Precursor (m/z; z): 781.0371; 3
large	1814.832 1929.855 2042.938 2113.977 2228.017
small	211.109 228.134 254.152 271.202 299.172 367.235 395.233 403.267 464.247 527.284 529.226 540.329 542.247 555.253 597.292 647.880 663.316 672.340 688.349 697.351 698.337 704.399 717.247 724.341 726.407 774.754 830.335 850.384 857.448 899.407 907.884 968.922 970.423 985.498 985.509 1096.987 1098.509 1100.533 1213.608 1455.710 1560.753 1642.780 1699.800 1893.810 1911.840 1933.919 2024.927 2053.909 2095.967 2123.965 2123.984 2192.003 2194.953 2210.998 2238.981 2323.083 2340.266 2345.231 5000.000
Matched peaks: 211.11 b2-NH3, 228.13 b2, 299.17 b3, 395.23 b4-NH3, 403.27 y3, 527.28 b5, 540.33 y4, 663.32 y10-NH3^2, 726.41 y5, 857.45 y6, 899.41 y14-NH3^2, 985.51 y7, 1100.53 y8, 1213.61 y9, 1642.78 y12, 1699.80 y13, 1814.83 y14, 1911.84 y15-H2O, 1929.86 y15, 2024.93 y16-H2O, 2042.94 y16, 2095.97 y17-H2O, 2113.98 y17, 2211.00 y18-NH3, 2228.02 y18
Shortlist:
1. LNALDDGWNELDQMWHQKK	high
Modified residues: none | Molecular formula: C103H153N29O32S | Backbone bonds with an ion: 14 of 18 | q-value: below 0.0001

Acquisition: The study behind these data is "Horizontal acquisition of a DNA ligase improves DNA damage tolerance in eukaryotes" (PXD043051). Source organism: Adineta vaga. Sample details: material: whole animal soluble protein extract. The protein sample was treated with trypsin for digestion. Measured on timsTOF Pro.